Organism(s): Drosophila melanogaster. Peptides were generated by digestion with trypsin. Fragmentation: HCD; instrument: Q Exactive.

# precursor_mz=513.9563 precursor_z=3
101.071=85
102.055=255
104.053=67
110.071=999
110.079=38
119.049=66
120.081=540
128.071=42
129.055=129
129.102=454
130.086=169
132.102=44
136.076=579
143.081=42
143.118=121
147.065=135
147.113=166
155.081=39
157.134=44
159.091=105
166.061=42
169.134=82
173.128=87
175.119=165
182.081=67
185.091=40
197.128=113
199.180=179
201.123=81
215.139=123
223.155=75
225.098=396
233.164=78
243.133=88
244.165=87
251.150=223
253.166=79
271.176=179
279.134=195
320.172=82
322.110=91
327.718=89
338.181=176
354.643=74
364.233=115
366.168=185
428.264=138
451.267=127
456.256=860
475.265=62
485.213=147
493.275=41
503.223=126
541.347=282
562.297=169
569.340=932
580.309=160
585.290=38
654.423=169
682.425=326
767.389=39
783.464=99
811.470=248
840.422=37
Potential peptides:
1. LRGEILELIHSPY (0.99)
PTMs: none
Theoretical neutral mass: 1538.8457 Da
Matched intensity: 61%
Bond coverage: 8 of 12
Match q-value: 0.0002
From protein: Zinc finger protein ZIPIC (ZIPIC, Q9VAB8)
Organism: Drosophila melanogaster
Neutral mass: 1538.847 Da
Assigned peaks:
ion	m/z
y1+	182.081
y2+	279.134
y3+	366.168
y4+	503.223
b4+	456.256
b5+	569.340
b6+	682.425
b7+	811.470
y4-H2O+	485.213
y7-H2O+	840.422
b2-NH3+	253.166
a4+	428.264
a5+	541.347
int SP	185.091
int EI-CO	215.139
int IH-CO	223.155
int HS	225.098
int EI	243.133
int IH	251.150
int IHS-H2O	320.172
int IHS	338.181
int LIH	364.233
int LIHS	451.267
int ELIH	493.275
immonium E	102.055
immonium H	110.071
immonium Y	136.076